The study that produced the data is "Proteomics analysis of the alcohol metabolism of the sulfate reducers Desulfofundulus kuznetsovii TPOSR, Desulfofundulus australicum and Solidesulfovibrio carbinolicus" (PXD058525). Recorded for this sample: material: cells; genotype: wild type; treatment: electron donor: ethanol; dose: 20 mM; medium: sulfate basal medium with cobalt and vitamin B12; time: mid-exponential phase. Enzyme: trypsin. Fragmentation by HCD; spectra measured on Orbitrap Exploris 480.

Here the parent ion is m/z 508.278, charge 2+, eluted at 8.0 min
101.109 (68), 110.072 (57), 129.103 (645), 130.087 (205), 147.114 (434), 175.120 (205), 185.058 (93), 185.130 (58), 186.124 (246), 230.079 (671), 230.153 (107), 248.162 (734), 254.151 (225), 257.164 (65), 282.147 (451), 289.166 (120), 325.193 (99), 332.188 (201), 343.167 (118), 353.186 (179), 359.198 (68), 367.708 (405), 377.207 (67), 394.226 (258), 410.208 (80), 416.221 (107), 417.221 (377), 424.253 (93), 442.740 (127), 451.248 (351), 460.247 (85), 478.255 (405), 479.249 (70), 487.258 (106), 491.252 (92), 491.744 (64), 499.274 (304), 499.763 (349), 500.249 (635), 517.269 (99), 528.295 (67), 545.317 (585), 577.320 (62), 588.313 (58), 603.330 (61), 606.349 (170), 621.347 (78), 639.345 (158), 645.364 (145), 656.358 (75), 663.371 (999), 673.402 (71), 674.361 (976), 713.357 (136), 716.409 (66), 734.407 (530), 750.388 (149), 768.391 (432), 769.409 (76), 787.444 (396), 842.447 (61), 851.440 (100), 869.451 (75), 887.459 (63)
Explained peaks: y1+ at 147.114, y2+ at 248.162, y3+ at 377.207, y4+ at 478.255, y5+ at 606.349, y6+ at 663.371, y6++ at 332.188, y7+ at 734.407, y7++ at 367.708, y8++ at 424.253, b3+ at 282.147, b4+ at 353.186, b5+ at 410.208, b7+ at 639.345, b8+ at 768.391, b9+ at 869.451, y1-H2O+ at 129.103, y1-NH3+ at 130.087, y2-H2O+ at 230.153, y3-H2O+ at 359.198, y4-H2O+ at 460.247, y6-H2O+ at 645.364, y7-H2O+ at 716.409, b7-H2O+ at 621.347, b8-H2O+ at 750.388, b9-H2O+ at 851.440, a3+ at 254.151, p-H2O++ at 499.274, p-NH3++ at 499.763, LA internal at 185.130, GK internal at 186.124, AGK internal at 257.164, imm K at 101.109
Potential peptides:
1. [-17.0265]-QGLAGKTETK - confident, 99%
Chemical formula: C43H74N12O16; Calculated mass: 1014.5346 Da; Measured neutral mass: 1014.541 Da; Residues whose order the peaks leave open: Q1-G2